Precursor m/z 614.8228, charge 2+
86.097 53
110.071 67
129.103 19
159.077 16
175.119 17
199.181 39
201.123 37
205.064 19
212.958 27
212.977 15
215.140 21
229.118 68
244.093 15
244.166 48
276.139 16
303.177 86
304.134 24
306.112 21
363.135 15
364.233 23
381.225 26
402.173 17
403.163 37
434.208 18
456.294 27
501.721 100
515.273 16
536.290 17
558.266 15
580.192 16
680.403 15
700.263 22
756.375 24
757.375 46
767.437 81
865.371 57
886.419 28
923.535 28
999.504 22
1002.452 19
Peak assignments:
| m/z | ion |
|---|---|
| 244.17 | y2 +PK |
| 381.23 | y3 +H |
| 680.40 | y6 +SVI |
| 767.44 | y7 +S |
| 923.54 | y9 +GV |
| 159.08 | b2 +SA |
| 306.11 | b3 +M(ox) |
| 363.14 | b4 +G |
| 129.10 | y1-H2O |
| 304.13 | internal M(ox)GV |
| 86.10 | immonium L/I |
| 110.07 | immonium H |
Plausible peptides: {"SAM(ox)GVSSVIHPK": "99%"}
Mods: oxidation on M3
Formula: C52H89N15O17S
Precursor error: +2.3 ppm
Bond coverage: 7 of 11
Protein's organism: Bos taurus
Observed mass: 1227.631 Da
Specificity: one end was not made by the enzyme

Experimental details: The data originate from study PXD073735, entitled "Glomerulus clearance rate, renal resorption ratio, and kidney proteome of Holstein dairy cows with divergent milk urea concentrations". Sample organism: Bos taurus. Recorded for this sample: strain: German Holstein; material: kidney cortex and medulla; medium: total mixed ration, 15% crude protein. Proteolysis: trypsin. Acquisition was done on Q Exactive HF.